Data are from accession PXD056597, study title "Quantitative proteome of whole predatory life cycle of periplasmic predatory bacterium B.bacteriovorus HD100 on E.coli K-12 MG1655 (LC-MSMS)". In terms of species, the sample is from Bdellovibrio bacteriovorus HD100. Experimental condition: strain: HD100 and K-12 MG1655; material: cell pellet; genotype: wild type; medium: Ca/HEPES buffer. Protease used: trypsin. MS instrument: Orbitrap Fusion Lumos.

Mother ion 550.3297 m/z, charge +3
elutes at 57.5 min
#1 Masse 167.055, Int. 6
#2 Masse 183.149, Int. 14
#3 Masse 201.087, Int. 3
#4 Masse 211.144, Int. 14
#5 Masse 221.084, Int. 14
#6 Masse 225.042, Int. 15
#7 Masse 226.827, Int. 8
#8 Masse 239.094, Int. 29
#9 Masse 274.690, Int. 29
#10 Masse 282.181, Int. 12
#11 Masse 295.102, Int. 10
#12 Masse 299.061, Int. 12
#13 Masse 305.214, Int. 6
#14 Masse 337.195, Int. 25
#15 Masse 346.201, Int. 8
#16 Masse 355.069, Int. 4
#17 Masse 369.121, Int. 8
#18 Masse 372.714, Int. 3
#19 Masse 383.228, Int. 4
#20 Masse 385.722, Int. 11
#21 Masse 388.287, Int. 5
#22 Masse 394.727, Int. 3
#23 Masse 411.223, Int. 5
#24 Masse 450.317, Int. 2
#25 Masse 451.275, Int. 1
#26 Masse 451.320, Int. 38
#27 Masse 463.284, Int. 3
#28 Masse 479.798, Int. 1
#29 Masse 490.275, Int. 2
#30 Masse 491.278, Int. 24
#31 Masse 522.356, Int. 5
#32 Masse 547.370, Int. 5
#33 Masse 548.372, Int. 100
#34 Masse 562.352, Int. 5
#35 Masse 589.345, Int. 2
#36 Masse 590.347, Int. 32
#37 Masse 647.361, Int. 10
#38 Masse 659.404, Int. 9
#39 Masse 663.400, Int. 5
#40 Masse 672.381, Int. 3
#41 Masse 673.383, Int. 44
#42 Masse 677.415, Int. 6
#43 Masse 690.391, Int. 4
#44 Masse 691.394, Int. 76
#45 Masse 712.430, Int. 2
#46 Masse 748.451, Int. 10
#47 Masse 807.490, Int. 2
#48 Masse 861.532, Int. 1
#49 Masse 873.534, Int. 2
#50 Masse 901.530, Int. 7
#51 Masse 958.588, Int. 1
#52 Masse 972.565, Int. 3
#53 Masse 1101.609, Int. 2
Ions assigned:
mz,ion
451.32,y1
548.37,y2
274.69,y2++
677.42,y3
748.45,y4
861.53,y5
958.59,y6
479.80,y6++
491.28,b2
590.35,b3
691.39,b4
901.53,b6
972.57,b7
1101.61,b8
659.40,y3-H2O
673.38,b4-H2O
463.28,a2
562.35,a3
663.40,a4
873.53,a6
183.15,internal PL-CO
201.09,internal AE
211.14,internal PL
282.18,internal PLA
383.23,internal TPLA
411.22,internal PLAE
305.21,cleaved tag
Top candidate: [+304.2071]-GEVTPLAEPK[+304.2071]
Confidence in the match: 99%
Close rivals: none
Formula: C62[13C]14H127N13[15N]4O22
Matched intensity: 70%
Bonds covered: 8 of 9
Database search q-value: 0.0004
Source protein: N-acetyltransferase domain-containing protein (Bd2465, Q6MKD4)
Protein positions: 186-195
Taxon: Bdellovibrio bacteriovorus
Stretches of unproven order: G1-E2